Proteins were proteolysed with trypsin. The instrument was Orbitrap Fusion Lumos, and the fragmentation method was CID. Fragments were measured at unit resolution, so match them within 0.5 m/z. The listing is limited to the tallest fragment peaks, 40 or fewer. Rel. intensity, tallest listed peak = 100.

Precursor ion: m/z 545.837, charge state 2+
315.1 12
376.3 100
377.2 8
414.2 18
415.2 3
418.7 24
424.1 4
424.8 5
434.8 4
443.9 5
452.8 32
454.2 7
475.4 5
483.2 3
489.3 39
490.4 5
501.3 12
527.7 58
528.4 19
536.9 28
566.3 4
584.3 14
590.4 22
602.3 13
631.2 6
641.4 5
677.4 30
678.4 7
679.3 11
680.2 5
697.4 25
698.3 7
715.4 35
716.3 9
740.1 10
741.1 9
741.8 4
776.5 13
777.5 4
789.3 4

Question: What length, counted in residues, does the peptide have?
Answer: Number of residues: 8.

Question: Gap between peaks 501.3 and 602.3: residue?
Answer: Gap 101.0: threonine (T), residue mass 101.0.

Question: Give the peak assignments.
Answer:
| m/z | ion |
|---|---|
| 315.1 | b3 |
| 376.3 | y1 |
| 377.2 | y1 isotope |
| 414.2 | b4 |
| 415.2 | b4 isotope |
| 452.8 | y6^2+ |
| 483.2 | b5-H2O |
| 489.3 | y2 |
| 490.4 | y2 isotope |
| 501.3 | b5 |
| 536.9 | p-H2O^2+ |
| 584.3 | b6-H2O |
| 590.4 | y3 |
| 602.3 | b6 |
| 677.4 | y4 |
| 678.4 | y4 isotope |
| 697.4 | b7-H2O |
| 715.4 | b7 |
| 716.3 | b7 isotope |
| 776.5 | y5 |
| 777.5 | y5 isotope |

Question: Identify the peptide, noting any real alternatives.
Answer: SVQVSTLK(+229.16) (prob. 99%)

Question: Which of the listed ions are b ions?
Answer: b3, b4, b5, b6 and b7.

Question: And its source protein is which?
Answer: Actin-related protein 2/3 complex subunit 1A (ARPC1A, Q92747), residues 236 to 243.

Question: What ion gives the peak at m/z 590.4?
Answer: m/z 590.4 corresponds to y3, i.e. the last 3 residues (TLK), charge 1+.